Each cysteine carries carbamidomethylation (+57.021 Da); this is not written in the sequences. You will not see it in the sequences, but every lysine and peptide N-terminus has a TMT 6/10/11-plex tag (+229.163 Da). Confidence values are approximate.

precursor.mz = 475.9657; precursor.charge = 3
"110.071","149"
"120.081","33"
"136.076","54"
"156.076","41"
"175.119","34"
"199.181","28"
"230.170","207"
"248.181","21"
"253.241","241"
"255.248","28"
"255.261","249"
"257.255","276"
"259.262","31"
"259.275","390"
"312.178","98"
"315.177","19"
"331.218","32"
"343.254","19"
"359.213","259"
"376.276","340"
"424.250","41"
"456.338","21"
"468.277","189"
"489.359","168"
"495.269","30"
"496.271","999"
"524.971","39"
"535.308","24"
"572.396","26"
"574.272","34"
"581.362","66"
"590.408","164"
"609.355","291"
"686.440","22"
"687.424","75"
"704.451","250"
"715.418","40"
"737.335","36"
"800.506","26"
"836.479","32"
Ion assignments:
496.271: b2
376.276: y1
609.355: b3
359.213: b1
704.451: y4
230.170: cleaved tag
468.277: a2
489.359: y2
590.408: y3
110.071: H immonium
687.424: y4-17
581.362: a3
836.479: b5
331.218: a1
800.506: y5-17
572.396: y3-18
686.440: y4-18
Putative peptide: EHLINTLK
Confidence: confident
Chemical formula: C59[13C]8H114N14[15N]2O17 | Theoretical neutral mass: 1424.8757 Da | Bonds covered: 7 of 7 | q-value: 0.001 | Protein match: glutaminyl-peptide cyclotransferase (MGAL_10B008203, A0A8B6DG82) | Protein's organism: Mytilus galloprovincialis | Measured neutral mass: 1424.875 Da | Stretches of unproven order: none

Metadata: Organism(s): Mytilus galloprovincialis. Recorded for this sample: run type: fraction series; material: gills; mixed conditions: control, solvent control (acetone) and TDCPP 10 µg/L at 7 and 28 days; extract: high pH reversed-phase peptide fraction; fraction: fraction 6. Digested with trypsin. Spectrometer: LTQ Orbitrap Elite.